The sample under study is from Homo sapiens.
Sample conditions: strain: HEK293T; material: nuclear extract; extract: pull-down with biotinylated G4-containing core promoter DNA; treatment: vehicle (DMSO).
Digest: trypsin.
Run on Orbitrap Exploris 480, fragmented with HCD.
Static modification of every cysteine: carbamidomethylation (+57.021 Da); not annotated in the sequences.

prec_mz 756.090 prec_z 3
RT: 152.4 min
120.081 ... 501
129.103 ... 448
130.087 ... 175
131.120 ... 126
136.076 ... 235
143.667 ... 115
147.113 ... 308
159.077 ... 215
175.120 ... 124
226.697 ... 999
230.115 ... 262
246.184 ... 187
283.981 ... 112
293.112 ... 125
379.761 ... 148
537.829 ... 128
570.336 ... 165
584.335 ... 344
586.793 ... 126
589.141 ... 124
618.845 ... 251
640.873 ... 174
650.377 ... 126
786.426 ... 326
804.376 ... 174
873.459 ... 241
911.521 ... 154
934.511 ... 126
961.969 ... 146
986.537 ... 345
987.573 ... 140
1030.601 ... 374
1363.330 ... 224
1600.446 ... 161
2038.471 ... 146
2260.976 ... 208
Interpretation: KSLQELFLAHILSPWGAEVK
Confidence in the match: very likely
Molecular formula: C107H168N26O28
Explained intensity: 44%
Backbone bonds with an ion: 7 of 19
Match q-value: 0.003
Organism: Homo sapiens
Peak assignments: 120.081: Imm-F, 129.103: y1-18, 130.087: y1-17, 147.113: y1, 246.184: y2, 584.335: b10(2+), 618.845: y11(2+), 640.873: b11(2+), 786.426: y7, 873.459: y8, 986.537: y9, 1030.601: b9